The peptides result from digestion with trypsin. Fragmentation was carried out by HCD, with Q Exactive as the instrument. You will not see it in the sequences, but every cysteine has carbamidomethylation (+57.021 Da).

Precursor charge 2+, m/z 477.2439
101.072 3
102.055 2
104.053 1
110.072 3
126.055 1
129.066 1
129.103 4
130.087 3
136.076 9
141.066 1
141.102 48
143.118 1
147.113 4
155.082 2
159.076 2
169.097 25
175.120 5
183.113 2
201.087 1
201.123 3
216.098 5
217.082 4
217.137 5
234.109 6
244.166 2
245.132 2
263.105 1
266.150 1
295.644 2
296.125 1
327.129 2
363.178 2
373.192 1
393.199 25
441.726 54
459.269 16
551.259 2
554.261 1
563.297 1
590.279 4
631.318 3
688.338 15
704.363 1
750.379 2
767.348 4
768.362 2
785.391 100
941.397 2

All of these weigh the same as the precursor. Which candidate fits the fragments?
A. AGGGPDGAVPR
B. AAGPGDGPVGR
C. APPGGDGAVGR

C - APPGGDGAVGR. Count of matched b and y ions: 3 for A, 2 for B and 9 for C.

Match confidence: 99%
Interpreted peaks:
- 175.12: y1
- 459.27: y5
- 631.32: y7
- 688.34: y8
- 785.39: y9
- 393.20: y9²⁺
- 441.73: y10²⁺
- 169.10: b2
- 266.15: b3
- 768.36: y9-NH3
- 141.10: a2
- 101.07: internal GA-CO
- 129.07: internal GA
- 155.08: internal PG
- 327.13: internal PGGD